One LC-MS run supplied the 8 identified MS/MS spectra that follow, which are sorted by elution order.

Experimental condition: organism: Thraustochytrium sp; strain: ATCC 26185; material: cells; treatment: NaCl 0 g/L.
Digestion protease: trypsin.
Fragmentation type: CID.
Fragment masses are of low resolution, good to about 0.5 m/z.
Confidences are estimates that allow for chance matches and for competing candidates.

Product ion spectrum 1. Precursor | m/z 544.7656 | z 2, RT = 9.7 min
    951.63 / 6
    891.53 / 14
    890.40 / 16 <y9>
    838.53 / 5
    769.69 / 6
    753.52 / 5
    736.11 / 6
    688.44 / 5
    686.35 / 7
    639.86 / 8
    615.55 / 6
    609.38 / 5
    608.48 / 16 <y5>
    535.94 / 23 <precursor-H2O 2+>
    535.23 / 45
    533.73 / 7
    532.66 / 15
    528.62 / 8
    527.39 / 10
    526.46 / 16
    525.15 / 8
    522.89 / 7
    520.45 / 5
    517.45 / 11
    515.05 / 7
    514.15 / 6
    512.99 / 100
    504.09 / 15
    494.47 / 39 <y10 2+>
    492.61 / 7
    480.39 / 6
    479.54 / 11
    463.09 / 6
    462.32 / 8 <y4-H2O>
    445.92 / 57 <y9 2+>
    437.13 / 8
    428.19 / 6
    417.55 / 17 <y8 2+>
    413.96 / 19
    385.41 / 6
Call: TPGPGAQSAM[Oxidation]R
P(correct): 0.99
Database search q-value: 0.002
Observed mass: 1087.517 Da

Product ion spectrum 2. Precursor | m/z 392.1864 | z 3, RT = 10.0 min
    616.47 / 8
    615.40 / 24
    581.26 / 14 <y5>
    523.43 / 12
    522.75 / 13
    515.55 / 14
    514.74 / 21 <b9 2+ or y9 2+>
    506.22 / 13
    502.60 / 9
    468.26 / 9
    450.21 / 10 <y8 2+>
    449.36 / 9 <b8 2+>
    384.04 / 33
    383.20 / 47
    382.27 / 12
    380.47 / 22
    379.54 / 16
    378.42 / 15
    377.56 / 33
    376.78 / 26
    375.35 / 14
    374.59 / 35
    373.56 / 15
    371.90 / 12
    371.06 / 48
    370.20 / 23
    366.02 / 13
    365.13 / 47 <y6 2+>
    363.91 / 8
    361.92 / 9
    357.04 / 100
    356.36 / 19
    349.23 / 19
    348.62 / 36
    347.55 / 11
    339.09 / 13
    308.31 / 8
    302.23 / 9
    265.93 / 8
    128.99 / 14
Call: FKGNM[Oxidation]GM[Oxidation]VMK
P(correct): 0.90
Next best: FKGNM[Oxidation]GMVM[Oxidation]K 0.10
Same sequence; the site is what is uncertain.
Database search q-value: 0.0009
Observed mass: 1173.537 Da

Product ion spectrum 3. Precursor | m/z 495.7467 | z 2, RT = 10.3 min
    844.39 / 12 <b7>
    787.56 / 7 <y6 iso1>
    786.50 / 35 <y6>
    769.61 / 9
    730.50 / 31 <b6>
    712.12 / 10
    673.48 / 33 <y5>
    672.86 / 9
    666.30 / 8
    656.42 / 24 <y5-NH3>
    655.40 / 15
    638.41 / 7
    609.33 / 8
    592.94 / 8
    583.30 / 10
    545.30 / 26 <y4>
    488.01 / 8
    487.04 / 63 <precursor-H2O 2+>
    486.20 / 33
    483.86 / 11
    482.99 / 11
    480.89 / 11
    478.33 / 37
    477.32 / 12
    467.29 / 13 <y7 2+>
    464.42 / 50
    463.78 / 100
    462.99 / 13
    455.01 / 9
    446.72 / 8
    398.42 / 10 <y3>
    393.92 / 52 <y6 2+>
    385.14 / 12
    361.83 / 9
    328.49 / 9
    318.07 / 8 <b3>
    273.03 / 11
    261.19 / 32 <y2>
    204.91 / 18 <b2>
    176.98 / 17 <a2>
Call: GFLQM[Oxidation]HNK
P(correct): 0.99
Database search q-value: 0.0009
Observed mass: 989.479 Da

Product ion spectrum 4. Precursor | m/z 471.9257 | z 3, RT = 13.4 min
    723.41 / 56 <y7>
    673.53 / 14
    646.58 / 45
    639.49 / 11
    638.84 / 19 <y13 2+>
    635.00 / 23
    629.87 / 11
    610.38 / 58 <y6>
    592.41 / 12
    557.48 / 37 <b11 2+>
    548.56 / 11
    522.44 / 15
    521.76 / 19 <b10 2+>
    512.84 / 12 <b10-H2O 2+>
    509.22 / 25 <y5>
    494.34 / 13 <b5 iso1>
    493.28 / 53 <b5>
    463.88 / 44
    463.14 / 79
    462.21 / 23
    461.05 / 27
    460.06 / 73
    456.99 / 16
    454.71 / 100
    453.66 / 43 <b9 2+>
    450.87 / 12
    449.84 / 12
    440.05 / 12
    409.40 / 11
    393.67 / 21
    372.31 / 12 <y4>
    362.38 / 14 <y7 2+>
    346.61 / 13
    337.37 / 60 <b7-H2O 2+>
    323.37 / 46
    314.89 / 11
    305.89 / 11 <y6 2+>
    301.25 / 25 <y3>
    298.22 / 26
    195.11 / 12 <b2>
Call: HGIANPTITHAPGK
P(correct): 0.99
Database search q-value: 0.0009
Observed mass: 1412.755 Da

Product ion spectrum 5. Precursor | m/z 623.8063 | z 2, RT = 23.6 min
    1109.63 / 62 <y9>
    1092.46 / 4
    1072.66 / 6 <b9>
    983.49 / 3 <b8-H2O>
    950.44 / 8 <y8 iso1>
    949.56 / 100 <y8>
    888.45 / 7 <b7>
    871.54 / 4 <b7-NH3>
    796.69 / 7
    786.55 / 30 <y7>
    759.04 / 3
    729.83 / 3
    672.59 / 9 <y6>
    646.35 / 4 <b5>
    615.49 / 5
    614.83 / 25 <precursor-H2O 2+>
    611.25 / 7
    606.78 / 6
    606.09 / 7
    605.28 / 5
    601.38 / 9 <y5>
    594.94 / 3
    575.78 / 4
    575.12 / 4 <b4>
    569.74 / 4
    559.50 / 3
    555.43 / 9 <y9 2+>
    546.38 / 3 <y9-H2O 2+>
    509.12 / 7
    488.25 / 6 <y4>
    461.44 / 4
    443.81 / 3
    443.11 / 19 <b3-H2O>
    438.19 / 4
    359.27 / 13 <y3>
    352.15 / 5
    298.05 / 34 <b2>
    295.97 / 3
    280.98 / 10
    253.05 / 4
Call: HC[Carbamidomethyl]YNALELAR
P(correct): 0.99
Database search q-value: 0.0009
Observed mass: 1245.598 Da

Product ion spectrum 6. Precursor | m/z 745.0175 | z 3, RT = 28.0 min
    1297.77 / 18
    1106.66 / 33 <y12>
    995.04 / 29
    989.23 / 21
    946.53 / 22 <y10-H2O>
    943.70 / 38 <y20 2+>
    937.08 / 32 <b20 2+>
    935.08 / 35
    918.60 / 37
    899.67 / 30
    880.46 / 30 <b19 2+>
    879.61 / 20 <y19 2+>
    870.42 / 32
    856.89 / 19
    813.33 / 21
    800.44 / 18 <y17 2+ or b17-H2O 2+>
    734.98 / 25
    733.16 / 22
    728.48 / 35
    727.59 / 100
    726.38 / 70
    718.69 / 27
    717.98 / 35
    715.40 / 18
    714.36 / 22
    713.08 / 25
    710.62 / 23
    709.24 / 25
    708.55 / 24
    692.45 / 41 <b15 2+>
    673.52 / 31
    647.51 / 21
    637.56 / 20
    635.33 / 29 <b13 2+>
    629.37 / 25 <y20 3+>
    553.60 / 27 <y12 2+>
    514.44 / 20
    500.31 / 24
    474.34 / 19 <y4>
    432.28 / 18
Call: M[Oxidation]TVQSAAEHGVAAGGM[Oxidation]SAALDAR
P(correct): 0.90
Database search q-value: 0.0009
Observed mass: 2232.031 Da

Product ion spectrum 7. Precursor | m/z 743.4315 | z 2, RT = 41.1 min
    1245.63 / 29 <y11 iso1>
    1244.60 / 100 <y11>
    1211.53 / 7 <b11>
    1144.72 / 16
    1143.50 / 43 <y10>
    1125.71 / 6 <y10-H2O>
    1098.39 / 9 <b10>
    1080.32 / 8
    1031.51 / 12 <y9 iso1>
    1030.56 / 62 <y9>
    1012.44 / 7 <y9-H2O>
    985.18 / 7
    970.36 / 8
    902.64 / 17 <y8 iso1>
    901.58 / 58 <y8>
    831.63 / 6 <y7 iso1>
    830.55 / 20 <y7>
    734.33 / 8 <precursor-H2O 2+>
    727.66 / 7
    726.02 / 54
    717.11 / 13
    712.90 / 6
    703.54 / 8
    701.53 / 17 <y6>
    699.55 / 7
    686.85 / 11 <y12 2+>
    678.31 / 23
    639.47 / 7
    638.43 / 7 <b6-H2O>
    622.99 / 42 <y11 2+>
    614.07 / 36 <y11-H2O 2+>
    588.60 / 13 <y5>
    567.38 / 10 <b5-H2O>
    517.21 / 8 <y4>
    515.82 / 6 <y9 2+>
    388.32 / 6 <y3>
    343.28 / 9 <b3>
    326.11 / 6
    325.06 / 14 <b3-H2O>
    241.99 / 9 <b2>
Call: LQTLEAELAELKK
P(correct): 0.99
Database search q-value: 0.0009
Observed mass: 1484.848 Da

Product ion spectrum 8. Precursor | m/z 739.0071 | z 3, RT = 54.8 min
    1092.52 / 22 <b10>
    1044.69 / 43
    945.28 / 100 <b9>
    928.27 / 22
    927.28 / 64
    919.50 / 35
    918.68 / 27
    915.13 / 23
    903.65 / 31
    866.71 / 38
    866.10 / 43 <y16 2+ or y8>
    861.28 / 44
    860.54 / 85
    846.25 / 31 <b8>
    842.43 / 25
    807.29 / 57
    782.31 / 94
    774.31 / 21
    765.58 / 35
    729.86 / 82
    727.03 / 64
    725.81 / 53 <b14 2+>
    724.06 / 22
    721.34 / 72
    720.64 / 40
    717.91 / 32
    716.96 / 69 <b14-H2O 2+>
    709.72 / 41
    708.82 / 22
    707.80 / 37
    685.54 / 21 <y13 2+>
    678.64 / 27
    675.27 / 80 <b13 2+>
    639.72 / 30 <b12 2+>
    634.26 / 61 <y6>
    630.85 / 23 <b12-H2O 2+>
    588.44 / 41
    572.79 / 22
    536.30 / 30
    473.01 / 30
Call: APNSDTFIVFGEATMDDSAAR
P(correct): 0.90
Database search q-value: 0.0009
Observed mass: 2213.999 Da